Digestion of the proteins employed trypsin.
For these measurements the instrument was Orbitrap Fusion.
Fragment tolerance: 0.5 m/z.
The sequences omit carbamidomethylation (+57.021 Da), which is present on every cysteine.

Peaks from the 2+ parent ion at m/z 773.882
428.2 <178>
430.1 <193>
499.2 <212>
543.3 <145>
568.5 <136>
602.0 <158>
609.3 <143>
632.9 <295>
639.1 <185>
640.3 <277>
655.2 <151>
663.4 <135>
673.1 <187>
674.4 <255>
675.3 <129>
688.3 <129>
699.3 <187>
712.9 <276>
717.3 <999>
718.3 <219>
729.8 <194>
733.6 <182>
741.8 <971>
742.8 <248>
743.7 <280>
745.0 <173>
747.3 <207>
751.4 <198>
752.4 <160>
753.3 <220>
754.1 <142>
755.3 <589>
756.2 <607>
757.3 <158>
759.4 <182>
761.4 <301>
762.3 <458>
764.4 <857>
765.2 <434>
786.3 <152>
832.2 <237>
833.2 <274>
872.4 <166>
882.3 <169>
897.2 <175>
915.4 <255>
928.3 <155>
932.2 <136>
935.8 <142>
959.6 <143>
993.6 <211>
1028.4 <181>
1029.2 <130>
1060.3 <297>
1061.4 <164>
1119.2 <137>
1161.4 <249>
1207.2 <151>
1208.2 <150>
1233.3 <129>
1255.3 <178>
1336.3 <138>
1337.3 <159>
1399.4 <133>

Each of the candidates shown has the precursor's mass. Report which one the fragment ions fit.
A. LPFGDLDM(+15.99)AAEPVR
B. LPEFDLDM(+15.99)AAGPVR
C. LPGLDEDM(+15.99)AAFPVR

Choose B, LPEFDLDM(+15.99)AAGPVR.

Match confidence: very high, 99%
Labelled peaks: 428.2 -> y4; 499.2 -> y5; 602.0 -> b5; 717.3 -> y7; 718.3 -> y7 13C; 832.2 -> y8; 928.3 -> y9-NH3; 1060.3 -> y10; 1061.4 -> y10 13C; 1119.2 -> b10